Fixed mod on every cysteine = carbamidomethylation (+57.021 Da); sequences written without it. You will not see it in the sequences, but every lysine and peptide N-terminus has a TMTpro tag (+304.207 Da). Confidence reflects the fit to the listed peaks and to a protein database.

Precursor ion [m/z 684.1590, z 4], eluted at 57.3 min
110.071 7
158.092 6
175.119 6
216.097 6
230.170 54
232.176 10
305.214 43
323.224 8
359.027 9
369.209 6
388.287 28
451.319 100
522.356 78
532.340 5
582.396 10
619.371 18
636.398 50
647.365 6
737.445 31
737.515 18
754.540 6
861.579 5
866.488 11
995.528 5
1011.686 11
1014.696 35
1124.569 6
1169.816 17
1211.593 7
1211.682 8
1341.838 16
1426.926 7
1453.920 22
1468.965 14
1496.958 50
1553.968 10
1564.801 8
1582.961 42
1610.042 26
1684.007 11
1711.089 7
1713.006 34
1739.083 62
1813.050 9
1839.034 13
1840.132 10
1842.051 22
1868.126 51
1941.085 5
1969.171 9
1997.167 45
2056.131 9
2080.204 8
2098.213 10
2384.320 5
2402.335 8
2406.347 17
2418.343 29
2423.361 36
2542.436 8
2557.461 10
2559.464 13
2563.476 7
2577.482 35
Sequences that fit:
  KKPTELEEETNAK	0.99
Modified residues: only the fixed ones; Elemental formula: C96[13C]28H209N21[15N]8O37; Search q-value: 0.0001; From protein: Golgb1 protein (Golgb1, B2RWW2); Location: 1455-1467; Observed mass: 2732.607 Da; Stretches of unproven order: P3-E5
Fragment annotation:
- 451.319: y1
- 522.356: y2
- 636.398: y3
- 737.445: y4
- 866.488: y5
- 995.528: y6
- 1124.569: y7
- 1564.801: y11
- 737.515: b1
- 1169.816: b2
- 1496.958: b5
- 1610.042: b6
- 1739.083: b7
- 1868.126: b8
- 1997.167: b9
- 2098.213: b10
- 619.371: y3-NH3
- 2080.204: b10-H2O
- 1468.965: a5
- 1711.089: a7
- 1840.132: a8
- 1969.171: a9
- 216.097: int TN
- 305.214: cleaved tag

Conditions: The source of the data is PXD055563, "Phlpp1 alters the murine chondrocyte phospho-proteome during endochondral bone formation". In terms of species, the sample is from Mus musculus. The study asks whether the phosphatases Phlpp1 and Phlpp2 regulate endochondral ossification and how their loss changes chondrocyte signaling. Chondrocytes from wild type, Phlpp1-/-, Phlpp2-/- and Phlpp1/2 double knockout mice were profiled by TMTpro-multiplexed total and phospho-proteomics, alongside transcriptomics. Experimental condition: material: chondrocytes; extract: total protein (unenriched); fraction: 10. Protease for the digest: trypsin. Instrument for these spectra: Orbitrap Fusion Lumos.